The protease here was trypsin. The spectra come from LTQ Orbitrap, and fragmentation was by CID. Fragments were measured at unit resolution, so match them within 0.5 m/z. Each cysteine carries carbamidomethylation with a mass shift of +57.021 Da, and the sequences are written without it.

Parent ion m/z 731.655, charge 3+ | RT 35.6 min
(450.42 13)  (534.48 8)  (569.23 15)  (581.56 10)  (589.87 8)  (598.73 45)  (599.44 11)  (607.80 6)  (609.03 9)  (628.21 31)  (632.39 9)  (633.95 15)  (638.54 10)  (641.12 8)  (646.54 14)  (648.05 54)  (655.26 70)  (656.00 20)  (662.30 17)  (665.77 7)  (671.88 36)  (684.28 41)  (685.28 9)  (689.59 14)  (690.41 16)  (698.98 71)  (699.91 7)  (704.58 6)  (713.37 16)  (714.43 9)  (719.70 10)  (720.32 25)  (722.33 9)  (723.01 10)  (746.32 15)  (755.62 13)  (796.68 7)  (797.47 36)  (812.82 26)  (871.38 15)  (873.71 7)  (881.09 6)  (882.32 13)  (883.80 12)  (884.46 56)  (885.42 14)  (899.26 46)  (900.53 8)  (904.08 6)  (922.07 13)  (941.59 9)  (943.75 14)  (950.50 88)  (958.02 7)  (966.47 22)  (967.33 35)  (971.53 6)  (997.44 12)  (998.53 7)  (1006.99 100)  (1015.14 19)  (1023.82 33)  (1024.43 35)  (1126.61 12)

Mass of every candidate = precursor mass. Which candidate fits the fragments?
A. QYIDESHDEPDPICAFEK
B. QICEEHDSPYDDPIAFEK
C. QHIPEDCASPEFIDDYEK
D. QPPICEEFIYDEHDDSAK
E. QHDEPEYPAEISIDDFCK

Option E. Match counts for b and y ions: 5 for A, 7 for B, 3 for C, 2 for D and 18 for E.

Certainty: 99%
Assignments: 450.42 b7^2, 534.48 b9^2, 569.23 y4, 589.87 b10-H2O^2, 598.73 b10^2, 599.44 y10^2, 648.05 y11^2, 655.26 b11^2, 684.28 y5, 685.28 y5 isotope, 698.98 b12^2, 755.62 b13^2, 797.47 y6, 812.82 b14^2, 871.38 a7, 882.32 b7-NH3, 884.46 y7, 885.42 y7 isotope, 899.26 b7, 997.44 y8, 998.53 y8 isotope, 1015.14 b17-H2O^2, 1023.82 b17^2, 1126.61 y9